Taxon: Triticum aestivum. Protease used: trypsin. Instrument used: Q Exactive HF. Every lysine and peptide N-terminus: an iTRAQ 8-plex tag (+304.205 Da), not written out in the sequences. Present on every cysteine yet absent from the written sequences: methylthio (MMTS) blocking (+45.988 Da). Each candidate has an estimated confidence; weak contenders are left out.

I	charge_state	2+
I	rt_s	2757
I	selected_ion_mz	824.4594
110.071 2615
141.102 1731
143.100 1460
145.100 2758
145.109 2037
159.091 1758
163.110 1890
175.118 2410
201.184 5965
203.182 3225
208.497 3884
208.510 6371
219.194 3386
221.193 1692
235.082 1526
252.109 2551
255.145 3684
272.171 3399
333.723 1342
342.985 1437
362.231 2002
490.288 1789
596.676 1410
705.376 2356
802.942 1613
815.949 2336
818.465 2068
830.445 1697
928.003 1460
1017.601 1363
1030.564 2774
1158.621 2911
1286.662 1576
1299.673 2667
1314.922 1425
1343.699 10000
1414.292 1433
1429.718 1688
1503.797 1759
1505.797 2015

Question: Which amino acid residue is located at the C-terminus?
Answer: Arginine, symbol R.

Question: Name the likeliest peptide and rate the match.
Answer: GQQSLVTWATPR - 99%

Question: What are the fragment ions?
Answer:
- imm. W, 159.091
- y1, 175.118
- y2-NH3, 255.145
- y2, 272.171
- b1, 362.231
- b2, 490.288
- b4, 705.376
- precursor-NH3++, 815.949
- b5, 818.465
- y7, 830.445
- y9, 1030.564
- y10, 1158.621
- y11, 1286.662